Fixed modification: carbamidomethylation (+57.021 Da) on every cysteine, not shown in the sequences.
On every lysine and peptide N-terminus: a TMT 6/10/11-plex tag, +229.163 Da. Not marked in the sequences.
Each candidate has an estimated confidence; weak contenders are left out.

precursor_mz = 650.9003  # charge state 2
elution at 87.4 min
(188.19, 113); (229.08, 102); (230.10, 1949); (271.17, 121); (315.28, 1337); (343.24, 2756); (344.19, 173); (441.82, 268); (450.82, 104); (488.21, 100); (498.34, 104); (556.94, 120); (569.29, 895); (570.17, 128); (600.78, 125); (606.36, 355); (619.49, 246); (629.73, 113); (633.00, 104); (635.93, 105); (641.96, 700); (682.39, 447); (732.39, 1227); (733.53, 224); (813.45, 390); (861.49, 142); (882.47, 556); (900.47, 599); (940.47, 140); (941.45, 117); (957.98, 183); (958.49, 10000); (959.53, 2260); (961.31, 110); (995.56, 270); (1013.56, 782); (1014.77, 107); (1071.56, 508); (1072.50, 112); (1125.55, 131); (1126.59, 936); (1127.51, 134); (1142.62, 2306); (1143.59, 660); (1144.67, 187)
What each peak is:
mz,ion
619.49,y5
732.39,y6
958.49,y8
343.24,b1
569.29,b3
682.39,b4
813.45,b5
900.47,b6
1013.56,b7
1126.59,b8
882.47,b6-H2O
995.56,b7-H2O
315.28,a1
641.96,parent-H2O²⁺
570.17,b3+i
733.53,y6+i
959.53,y8+i
1127.51,b8+i
Rank 1: LPELMSLLR (0.99)
Mods: only the fixed ones
Share of listed intensity explained: 73%
Cleavages seen: 7 of 8
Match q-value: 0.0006
Protein match: Phosphopentomutase (deoB, P0A6K8)
Residues: 329-337
Precursor neutral mass: 1299.786 Da

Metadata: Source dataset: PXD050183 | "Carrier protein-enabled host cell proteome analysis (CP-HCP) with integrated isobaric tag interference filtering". Derived from Escherichia coli. The sample: strain: DH5-alpha; material: cell lysate digest; medium: LB broth. Protein cleavage by trypsin. These are CID spectra acquired on Orbitrap Fusion. The fragment scans are low resolution (about ±0.5 m/z).